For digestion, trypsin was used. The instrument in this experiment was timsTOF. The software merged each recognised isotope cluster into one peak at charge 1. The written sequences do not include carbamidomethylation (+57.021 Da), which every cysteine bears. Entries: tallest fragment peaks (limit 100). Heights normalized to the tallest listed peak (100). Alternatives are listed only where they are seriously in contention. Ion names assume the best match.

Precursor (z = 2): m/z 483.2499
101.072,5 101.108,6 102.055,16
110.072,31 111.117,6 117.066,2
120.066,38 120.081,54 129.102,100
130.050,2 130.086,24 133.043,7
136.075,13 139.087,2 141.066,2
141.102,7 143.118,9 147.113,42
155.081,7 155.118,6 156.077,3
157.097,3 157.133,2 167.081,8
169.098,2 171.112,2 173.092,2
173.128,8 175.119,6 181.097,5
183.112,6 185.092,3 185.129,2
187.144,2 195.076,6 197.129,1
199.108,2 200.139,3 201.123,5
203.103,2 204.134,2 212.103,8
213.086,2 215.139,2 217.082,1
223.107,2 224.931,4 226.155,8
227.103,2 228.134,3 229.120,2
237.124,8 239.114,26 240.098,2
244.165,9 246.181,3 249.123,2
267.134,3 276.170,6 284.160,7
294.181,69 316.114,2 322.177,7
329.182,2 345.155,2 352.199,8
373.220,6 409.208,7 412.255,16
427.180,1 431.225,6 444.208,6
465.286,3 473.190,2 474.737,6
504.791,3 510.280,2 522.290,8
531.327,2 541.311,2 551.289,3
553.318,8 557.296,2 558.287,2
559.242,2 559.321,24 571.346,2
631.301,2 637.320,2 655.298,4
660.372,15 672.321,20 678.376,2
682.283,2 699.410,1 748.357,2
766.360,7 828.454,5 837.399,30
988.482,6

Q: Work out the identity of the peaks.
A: 147.113 -> y_1 +K | 294.181 -> y_2 +F | 409.208 -> y_3 +D | 522.290 -> y_4 +I | 637.320 -> y_5 +D | 766.360 -> y_6 +E | 837.399 -> y_7 +A | 200.139 -> b_2 +KA | 329.182 -> b_3 +E | 444.208 -> b_4 +D | 557.296 -> b_5 +I | 672.321 -> b_6 +D | 129.102 -> y_1-H2O | 130.086 -> y_1-NH3 | 276.170 -> y_2-H2O | 748.357 -> y_6-H2O | 183.112 -> b_2-NH3 | 427.180 -> b_4-NH3 | 655.298 -> b_6-NH3 | 101.108 -> a_1 | 474.737 -> precursor-NH3++ | 316.114 -> internal-AED | 473.190 -> internal-EDID | 102.055 -> imm E | 120.081 -> imm F

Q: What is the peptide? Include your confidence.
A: KAEDIDFK (prob. 99%)